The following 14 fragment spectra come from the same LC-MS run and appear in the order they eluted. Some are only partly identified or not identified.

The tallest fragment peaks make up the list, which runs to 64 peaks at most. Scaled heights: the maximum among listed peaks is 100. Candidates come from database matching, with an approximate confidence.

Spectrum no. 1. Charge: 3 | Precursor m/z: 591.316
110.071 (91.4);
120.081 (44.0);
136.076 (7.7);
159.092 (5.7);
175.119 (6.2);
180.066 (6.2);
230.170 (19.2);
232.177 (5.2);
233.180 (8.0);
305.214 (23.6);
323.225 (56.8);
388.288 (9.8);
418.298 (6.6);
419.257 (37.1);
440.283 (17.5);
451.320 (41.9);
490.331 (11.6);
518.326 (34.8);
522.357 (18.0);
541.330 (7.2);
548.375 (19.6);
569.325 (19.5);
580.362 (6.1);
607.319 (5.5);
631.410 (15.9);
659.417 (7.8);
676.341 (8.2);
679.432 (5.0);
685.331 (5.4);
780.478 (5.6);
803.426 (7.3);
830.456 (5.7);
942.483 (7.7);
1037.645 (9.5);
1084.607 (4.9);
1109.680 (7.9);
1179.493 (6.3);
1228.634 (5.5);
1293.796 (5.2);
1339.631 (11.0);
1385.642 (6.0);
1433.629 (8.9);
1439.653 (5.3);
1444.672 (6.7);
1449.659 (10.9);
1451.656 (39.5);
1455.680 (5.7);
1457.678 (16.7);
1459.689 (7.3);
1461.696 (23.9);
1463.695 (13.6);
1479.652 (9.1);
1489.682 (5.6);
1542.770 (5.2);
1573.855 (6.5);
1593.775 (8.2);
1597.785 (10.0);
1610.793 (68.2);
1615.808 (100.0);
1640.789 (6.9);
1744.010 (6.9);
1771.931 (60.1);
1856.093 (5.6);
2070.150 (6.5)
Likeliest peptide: no peptide assigned
Neutral mass: 1770.926 Da

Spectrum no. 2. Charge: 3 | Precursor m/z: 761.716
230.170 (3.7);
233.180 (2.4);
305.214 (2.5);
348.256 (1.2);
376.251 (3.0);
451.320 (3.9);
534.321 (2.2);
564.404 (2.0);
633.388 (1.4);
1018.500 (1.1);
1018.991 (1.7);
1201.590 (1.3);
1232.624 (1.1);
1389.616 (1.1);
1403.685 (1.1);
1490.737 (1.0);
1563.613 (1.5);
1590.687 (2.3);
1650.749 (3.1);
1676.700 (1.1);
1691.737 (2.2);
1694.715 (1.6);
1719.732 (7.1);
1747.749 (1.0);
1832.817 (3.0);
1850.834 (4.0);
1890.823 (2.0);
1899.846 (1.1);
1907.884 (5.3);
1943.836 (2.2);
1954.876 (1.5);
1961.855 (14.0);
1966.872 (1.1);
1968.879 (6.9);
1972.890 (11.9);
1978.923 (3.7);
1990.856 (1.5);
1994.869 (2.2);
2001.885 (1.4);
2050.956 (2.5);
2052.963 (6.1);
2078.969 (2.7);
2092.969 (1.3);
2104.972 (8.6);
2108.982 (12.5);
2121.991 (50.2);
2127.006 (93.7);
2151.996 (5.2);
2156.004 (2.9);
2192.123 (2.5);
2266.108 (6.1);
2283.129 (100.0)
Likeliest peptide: no peptide assigned
Neutral mass: 2282.126 Da

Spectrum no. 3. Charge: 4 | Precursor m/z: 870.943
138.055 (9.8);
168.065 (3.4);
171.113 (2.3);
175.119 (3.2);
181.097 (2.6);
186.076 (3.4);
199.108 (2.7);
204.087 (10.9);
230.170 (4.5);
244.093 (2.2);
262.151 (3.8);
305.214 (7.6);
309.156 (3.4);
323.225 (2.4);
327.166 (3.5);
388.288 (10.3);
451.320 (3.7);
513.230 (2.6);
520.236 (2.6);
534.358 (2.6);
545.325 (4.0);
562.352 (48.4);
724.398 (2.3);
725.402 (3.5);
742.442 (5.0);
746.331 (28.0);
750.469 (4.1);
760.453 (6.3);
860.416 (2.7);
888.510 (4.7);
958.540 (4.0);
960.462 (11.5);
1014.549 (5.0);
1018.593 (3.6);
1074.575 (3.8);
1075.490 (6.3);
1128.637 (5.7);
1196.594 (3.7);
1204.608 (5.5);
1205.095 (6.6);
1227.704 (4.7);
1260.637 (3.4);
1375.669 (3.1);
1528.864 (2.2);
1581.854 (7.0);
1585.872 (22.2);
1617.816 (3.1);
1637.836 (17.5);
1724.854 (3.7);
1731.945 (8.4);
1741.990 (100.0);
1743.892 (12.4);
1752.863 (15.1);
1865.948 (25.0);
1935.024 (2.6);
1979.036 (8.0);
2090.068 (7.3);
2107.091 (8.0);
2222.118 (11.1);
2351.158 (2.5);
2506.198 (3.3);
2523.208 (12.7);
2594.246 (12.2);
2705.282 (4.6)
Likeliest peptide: K[+304.2071]EPTQADGEDQILDK[+304.2071]EDTLPEEESR [70%] or [+304.2071]-KEPTQADGEDQILDK[+304.2071]EDTLPEEESR [25%]
Too few site-determining ions to place the modification firmly.
Taxon: Rattus norvegicus
Neutral mass: 3479.743 Da
Peak identities (best match): 175.119 y1 | 262.151 y2 | 520.236 y4 | 746.331 y6 | 960.462 y8 | 1075.490 y9 | 562.352 b2 | 760.453 b4 | 888.510 b5 | 1074.575 b7 | 1260.637 b9 | 1375.669 b10 | 545.325 b2-NH3 | 742.442 b4-H2O | 534.358 a2 | 244.093 int ADG | 309.156 int PTQ-H2O | 327.166 int PTQ | 513.230 int PTQAD | 305.214 whole tag

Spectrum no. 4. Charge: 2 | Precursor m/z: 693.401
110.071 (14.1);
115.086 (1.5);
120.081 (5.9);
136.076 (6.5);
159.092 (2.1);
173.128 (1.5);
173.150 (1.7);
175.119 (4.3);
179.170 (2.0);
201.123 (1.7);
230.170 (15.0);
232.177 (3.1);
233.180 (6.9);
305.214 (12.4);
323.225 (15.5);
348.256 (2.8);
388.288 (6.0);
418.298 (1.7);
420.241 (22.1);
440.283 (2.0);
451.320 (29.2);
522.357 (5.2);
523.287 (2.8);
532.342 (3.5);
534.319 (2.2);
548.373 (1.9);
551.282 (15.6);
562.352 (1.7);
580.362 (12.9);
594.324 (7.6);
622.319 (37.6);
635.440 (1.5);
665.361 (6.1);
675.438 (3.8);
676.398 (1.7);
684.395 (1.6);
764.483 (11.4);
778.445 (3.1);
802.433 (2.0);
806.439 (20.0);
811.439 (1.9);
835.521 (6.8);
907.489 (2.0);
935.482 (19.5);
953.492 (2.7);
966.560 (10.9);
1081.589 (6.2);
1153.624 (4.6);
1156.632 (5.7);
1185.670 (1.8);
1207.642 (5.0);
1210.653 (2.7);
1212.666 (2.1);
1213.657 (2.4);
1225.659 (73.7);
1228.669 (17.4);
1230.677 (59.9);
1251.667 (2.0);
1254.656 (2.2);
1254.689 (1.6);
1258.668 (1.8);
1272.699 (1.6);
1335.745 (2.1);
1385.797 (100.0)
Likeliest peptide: [+304.2071]-DMAALEK[+304.2071] [95%]
Elemental formula: C48[13C]14H106N10[15N]4O18S
Share of listed intensity explained: 50%
Backbone bonds with an ion: 5 of 6
Neutral mass: 1384.787 Da
Cleavage: one end was not made by the enzyme
Peak identities: 451.320 y1 | 580.362 y2 | 764.483 y4 | 835.521 y5 | 966.560 y6 | 420.241 b1 | 551.282 b2 | 622.319 b3 | 806.439 b5 | 935.482 b6 | 562.352 y2-H2O | 675.438 y3-H2O | 523.287 a2 | 594.324 a3 | 778.445 a5 | 907.489 a6 | 684.395 prec-H2O^2+ | 1385.797 prec | 305.214 whole tag

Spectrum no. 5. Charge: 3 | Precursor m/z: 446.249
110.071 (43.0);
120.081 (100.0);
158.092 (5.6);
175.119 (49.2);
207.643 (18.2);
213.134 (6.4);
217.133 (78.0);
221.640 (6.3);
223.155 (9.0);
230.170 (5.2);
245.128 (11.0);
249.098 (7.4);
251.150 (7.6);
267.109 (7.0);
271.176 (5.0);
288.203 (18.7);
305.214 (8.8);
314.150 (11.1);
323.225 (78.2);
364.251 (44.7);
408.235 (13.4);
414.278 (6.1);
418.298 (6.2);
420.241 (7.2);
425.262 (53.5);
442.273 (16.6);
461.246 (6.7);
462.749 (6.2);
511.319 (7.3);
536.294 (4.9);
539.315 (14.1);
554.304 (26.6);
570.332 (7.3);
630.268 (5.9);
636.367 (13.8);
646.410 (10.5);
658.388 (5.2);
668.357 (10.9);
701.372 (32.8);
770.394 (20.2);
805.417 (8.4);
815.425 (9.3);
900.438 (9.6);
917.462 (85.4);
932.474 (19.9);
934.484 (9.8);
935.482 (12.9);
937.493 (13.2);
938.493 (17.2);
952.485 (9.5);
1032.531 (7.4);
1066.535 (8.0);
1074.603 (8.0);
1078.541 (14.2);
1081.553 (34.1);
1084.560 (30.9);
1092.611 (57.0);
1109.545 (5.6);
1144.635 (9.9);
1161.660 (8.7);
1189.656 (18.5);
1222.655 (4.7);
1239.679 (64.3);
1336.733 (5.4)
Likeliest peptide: [+304.2071]-PFSFEHIR [99%]
Elemental formula: C57[13C]7H94N14[15N]2O15
Share of listed intensity explained: 40%
Backbone bonds with an ion: 6 of 7
Taxon: Rattus norvegicus
Neutral mass: 1335.725 Da
Cleavage: one end was not made by the enzyme
Peak identities: 175.119 y1 | 288.203 y2 | 425.262 y3 | 213.134 y3^2+ | 554.304 y4 | 701.372 y5 | 935.482 y7 | 636.367 b3 | 158.092 y1-NH3 | 271.176 y2-NH3 | 408.235 y3-NH3 | 536.294 y4-H2O | 770.394 y6-H2O | 917.462 y7-H2O | 1336.733 prec | 110.071 Imm-H | 120.081 Imm-F | 305.214 whole tag

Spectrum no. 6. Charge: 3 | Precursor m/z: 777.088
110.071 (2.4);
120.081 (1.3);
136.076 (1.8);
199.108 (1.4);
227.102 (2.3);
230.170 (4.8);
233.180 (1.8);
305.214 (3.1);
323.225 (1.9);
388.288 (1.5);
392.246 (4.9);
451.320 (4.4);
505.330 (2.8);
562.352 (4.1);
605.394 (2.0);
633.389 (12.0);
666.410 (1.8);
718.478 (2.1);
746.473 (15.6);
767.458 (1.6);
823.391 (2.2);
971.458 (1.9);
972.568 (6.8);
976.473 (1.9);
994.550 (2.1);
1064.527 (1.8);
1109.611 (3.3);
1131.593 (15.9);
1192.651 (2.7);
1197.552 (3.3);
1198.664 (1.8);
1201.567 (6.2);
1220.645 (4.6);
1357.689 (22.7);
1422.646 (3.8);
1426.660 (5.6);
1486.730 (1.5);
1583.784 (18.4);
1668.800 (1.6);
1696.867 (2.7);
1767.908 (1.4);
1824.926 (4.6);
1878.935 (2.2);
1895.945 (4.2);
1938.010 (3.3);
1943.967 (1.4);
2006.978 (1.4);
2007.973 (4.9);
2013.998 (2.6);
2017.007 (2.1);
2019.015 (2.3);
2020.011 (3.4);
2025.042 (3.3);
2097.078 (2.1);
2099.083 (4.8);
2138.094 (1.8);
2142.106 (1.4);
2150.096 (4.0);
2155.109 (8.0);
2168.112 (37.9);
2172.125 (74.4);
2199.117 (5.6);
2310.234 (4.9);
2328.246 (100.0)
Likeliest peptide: [+304.2071]-SIGALPEPEPSASTSQK[+304.2071], carrying a sodium ion in place of a proton (+21.982 Da) at an undetermined site [90%]
Taxon: Rattus norvegicus
Neutral mass: 2328.242 Da
Peak identities: 451.320 y1 | 666.410 y3 | 767.458 y4 | 1109.611 y8 | 1357.689 y10 | 1486.730 y11 | 1583.784 y12 | 1696.867 y13 | 1767.908 y14 | 1824.926 y15 | 1938.010 y16 | 392.246 b1 | 505.330 b2 | 562.352 b3 | 633.389 b4 | 746.473 b5 | 972.568 b7 | 1220.645 b9 | 1878.935 b16 | 994.550 y7-H2O | 605.394 a4 | 718.478 a5 | 1192.651 a9 | 305.214 whole tag

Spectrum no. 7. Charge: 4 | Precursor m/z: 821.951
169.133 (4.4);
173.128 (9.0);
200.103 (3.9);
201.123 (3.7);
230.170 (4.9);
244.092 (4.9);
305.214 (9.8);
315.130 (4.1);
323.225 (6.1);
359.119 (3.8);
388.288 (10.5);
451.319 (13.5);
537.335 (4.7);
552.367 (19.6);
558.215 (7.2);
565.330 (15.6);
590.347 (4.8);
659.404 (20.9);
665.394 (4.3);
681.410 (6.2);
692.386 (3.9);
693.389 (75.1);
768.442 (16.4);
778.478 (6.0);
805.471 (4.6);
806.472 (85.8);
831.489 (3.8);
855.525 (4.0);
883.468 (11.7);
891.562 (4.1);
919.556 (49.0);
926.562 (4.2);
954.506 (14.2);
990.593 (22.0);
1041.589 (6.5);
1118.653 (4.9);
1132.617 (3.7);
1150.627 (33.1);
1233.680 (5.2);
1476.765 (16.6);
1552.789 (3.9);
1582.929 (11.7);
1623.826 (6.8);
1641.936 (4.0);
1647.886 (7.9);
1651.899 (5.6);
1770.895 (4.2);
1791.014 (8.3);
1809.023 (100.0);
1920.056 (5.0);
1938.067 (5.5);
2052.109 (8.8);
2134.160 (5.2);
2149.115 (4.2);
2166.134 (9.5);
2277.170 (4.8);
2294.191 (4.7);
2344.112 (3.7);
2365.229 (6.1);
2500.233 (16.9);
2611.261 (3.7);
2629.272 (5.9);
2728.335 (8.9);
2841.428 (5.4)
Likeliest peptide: [+304.2071]-PYQLIAQDNEPEK[+304.2071]PVADSETK[+304.2071] [99%]
Elemental formula: C127[13C]21H237N29[15N]6O47
Share of listed intensity explained: 78%
Backbone bonds with an ion: 17 of 20
Taxon: Rattus norvegicus
Neutral mass: 3283.775 Da
Peak identities: 451.319 y1 | 552.367 y2 | 681.410 y3 | 768.442 y4 | 883.468 y5 | 954.506 y6 | 1150.627 y8 | 1582.929 y9 | 1809.023 y11 | 1938.067 y12 | 2052.109 y13 | 565.330 b2 | 693.389 b3 | 806.472 b4 | 919.556 b5 | 990.593 b6 | 1118.653 b7 | 1233.680 b8 | 1476.765 b10 | 1132.617 y8-H2O | 1791.014 y11-H2O | 1920.056 y12-H2O | 2149.115 y14-H2O | 2277.170 y15-H2O | 537.335 a2 | 665.394 a3 | 778.478 a4 | 891.562 a5 | 200.103 int AQ | 244.092 int QD | 315.130 int AQD | 359.119 int DNE | 659.404 int PEK[+304.2071] | 855.525 int PEK[+304.2071]PV | 926.562 int PEK[+304.2071]PVA | 305.214 whole tag

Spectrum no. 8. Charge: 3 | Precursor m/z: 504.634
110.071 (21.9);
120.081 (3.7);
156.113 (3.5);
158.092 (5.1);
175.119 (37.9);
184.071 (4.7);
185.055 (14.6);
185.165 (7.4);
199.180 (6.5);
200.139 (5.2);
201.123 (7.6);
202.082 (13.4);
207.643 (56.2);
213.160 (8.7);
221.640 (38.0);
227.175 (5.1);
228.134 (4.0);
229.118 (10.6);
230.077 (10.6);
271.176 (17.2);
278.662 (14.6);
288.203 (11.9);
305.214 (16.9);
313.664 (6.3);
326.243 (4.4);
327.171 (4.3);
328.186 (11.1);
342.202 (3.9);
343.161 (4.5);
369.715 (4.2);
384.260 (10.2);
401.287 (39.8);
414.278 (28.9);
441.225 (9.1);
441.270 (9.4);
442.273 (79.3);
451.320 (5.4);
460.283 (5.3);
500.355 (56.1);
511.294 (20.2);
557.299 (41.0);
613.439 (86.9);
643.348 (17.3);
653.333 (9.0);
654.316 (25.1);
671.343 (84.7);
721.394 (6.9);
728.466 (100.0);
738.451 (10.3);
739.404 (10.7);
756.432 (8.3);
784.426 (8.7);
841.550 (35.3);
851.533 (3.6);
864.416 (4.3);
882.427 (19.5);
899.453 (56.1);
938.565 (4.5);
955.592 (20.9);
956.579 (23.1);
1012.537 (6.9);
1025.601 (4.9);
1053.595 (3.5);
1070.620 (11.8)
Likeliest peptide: [+304.2071]-HN[+0.9840]NLDLVIIR [80%] or [+304.2071]-HNN[+0.9840]LDLVIIR [20%]
Too few site-determining ions to place the modification firmly.
Taxon: Rattus norvegicus
Neutral mass: 1510.880 Da
Peak identities (best match): 175.119 y1 | 288.203 y2 | 401.287 y3 | 500.355 y4 | 613.439 y5 | 728.466 y6 | 841.550 y7 | 955.592 y8 | 1070.620 y9 | 442.273 b1 | 221.640 b1^2+ | 557.299 b2 | 671.343 b3 | 784.426 b4 | 899.453 b5 | 1012.537 b6 | 158.092 y1-NH3 | 271.176 y2-NH3 | 384.260 y3-NH3 | 938.565 y8-NH3 | 1053.595 y9-NH3 | 653.333 b3-H2O | 654.316 b3-NH3 | 327.171 b3-H2O^2+ | 882.427 b5-NH3 | 441.225 b5-H2O^2+ | 414.278 a1 | 643.348 a3 | 756.432 a4 | 185.165 int LV-CO | 199.180 int II-CO | 200.139 int NL-CO | 201.123 int LD-CO | 202.082 int N[+0.9840]N-CO | 213.160 int LV | 227.175 int II | 228.134 int NL | 229.118 int LD | 230.077 int N[+0.9840]N | 326.243 int LVI | 328.186 int DLV | 342.202 int LDL | 343.161 int N[+0.9840]NL | 441.270 int LDLV | 110.071 Imm-H | 305.214 whole tag

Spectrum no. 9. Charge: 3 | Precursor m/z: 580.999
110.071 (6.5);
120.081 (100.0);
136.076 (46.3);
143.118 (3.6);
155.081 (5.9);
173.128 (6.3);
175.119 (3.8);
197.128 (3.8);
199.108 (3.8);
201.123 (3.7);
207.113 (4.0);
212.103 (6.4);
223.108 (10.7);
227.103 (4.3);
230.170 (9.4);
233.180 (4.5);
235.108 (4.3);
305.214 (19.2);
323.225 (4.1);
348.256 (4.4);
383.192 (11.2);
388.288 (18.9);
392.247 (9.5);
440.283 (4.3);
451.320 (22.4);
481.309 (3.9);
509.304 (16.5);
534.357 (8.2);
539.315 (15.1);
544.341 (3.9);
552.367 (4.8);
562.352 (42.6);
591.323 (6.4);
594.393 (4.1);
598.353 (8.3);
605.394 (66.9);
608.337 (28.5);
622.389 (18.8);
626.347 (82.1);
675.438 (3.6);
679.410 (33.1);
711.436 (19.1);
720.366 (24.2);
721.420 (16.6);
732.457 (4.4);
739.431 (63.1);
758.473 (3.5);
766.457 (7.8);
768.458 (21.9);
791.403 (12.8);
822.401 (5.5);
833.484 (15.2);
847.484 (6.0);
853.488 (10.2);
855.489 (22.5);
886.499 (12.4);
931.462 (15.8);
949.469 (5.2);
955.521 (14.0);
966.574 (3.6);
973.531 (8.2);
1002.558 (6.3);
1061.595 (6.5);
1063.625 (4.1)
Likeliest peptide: [+304.2071]-SFSIFSYAT[-18.0106]K[+304.2071] [75%]
Neutral mass: 1739.975 Da
Peak identities: 451.320 y1 | 534.357 y2 | 605.394 y3 | 768.458 y4 | 855.489 y5 | 1002.558 y6 | 392.247 b1 | 539.315 b2 | 626.347 b3 | 739.431 b4 | 886.499 b5 | 973.531 b6 | 608.337 b3-H2O | 721.420 b4-H2O | 955.521 b6-H2O | 598.353 a3 | 711.436 a4 | 155.081 int AT[-18.0106] | 173.128 int SI-CO | 201.123 int SI | 207.113 int FS-CO | 235.108 int FS | 120.081 Imm-F | 136.076 Imm-Y | 305.214 whole tag

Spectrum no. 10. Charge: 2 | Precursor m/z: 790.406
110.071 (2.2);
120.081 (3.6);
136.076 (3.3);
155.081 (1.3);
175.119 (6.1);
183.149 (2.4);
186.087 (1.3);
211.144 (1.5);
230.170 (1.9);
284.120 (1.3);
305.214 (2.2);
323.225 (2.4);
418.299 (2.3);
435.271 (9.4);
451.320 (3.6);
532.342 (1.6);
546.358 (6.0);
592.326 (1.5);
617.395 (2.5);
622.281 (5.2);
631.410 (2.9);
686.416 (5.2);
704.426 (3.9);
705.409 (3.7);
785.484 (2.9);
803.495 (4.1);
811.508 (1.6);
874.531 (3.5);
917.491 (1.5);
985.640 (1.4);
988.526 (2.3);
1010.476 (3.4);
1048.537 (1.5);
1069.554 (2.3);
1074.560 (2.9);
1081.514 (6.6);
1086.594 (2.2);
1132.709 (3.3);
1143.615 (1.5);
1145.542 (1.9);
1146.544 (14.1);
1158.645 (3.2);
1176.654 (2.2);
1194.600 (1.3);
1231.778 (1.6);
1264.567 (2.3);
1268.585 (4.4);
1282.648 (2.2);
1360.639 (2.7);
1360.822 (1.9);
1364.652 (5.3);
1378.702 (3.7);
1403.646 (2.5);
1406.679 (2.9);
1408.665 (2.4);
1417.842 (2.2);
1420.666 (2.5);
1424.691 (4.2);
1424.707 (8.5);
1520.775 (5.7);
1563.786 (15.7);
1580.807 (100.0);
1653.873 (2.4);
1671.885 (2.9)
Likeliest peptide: not identified
Neutral mass: 1578.797 Da

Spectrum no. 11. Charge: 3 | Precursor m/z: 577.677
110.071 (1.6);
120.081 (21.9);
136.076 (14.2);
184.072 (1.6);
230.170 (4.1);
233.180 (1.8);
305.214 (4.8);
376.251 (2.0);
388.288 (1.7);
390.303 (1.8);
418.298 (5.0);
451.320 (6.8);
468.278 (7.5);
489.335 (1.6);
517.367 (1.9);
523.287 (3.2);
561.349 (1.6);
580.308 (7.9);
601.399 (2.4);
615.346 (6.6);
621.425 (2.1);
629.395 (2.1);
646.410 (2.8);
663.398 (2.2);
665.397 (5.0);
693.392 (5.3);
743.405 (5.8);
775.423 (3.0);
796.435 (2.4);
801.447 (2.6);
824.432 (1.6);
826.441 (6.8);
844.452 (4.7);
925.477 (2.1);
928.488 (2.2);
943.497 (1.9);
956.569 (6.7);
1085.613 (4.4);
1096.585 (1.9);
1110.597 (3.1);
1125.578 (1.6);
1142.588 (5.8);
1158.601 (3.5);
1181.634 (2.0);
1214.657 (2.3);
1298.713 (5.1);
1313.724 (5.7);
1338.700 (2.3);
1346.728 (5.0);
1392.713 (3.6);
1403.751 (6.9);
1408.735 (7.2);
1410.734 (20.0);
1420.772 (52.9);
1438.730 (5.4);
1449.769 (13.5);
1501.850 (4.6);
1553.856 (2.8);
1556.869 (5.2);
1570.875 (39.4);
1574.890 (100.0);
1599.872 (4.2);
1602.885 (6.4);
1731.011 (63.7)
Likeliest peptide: [+304.2071]-IVEEALEAVK[+304.2071] with a sodium ion in place of a proton (+21.982 Da) (unlocalised) [40%]
Neutral mass: 1730.009 Da
Peak identities: 451.320 y1 | 621.425 y3 | 956.569 y6 | 1085.613 y7 | 1214.657 y8 | 1313.724 y9 | 418.298 b1 | 517.367 b2 | 646.410 b3 | 1110.597 b7 | 1181.634 b8 | 390.303 a1 | 1731.011 prec | 305.214 whole tag

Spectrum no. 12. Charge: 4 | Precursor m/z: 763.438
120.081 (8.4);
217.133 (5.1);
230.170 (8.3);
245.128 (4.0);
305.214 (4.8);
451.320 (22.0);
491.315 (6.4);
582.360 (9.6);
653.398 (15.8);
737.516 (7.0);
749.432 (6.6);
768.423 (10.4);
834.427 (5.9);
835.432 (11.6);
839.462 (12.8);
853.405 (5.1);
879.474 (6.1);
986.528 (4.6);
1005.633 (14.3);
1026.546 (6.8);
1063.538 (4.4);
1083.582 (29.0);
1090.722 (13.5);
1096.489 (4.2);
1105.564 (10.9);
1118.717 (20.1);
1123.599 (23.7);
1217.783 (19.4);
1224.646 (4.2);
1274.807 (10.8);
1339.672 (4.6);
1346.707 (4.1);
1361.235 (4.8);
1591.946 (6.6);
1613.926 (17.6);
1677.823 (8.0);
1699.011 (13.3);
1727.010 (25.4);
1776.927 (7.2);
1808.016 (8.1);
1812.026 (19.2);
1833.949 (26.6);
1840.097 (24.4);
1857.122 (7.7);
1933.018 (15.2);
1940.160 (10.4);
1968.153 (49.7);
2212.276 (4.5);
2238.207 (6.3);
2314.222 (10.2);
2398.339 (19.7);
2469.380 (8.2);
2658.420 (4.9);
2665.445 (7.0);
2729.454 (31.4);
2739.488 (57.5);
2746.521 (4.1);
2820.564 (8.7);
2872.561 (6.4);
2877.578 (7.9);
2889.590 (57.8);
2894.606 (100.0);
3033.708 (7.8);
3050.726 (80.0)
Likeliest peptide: not identified
Neutral mass: 3049.723 Da

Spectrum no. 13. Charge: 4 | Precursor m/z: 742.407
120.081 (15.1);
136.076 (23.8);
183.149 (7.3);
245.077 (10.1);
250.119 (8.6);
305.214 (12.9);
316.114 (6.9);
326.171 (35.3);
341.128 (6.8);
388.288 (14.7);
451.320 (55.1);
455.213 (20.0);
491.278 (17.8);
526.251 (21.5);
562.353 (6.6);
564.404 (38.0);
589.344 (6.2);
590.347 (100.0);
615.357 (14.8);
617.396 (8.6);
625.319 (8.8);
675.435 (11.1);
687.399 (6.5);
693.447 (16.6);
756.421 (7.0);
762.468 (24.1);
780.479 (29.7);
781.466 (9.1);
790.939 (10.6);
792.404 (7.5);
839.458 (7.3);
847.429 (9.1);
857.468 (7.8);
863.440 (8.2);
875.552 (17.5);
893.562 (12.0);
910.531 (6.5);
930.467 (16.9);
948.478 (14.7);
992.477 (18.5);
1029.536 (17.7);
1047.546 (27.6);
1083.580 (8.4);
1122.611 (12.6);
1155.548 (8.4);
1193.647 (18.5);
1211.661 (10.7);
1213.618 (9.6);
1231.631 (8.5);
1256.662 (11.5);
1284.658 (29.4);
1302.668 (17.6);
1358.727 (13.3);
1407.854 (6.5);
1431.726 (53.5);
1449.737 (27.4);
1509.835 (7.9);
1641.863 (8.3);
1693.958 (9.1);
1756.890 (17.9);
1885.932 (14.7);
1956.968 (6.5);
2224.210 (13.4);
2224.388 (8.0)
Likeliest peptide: unidentified
Neutral mass: 2965.599 Da

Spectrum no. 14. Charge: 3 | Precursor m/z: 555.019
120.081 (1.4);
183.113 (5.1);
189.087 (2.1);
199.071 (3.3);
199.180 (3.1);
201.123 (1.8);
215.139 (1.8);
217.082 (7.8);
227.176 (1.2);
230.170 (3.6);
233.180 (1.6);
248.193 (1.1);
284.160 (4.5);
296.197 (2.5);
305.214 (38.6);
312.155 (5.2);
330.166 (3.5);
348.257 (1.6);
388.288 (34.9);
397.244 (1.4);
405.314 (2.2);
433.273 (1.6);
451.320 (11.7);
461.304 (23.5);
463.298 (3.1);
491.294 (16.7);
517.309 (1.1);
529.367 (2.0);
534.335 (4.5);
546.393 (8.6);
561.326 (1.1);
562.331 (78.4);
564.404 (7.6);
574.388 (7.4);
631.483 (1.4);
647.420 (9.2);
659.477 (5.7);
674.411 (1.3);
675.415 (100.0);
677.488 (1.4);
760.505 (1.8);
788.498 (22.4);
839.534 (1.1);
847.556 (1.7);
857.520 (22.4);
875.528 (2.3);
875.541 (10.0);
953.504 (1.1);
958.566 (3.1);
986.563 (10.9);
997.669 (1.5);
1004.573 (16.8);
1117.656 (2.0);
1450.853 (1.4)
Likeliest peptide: not identified
Neutral mass: 1662.035 Da

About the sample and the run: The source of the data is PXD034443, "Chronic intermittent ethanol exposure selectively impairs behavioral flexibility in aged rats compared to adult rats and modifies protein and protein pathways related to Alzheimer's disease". Species of origin: Rattus norvegicus. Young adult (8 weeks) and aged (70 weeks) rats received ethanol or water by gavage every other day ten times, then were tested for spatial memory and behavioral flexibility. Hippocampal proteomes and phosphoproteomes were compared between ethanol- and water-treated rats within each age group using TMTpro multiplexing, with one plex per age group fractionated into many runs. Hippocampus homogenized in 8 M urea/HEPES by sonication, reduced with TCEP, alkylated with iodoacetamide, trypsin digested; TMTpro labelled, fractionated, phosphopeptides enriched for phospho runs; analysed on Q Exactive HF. Proteins were subjected to digestion with trypsin. Instrument = Q Exactive HF.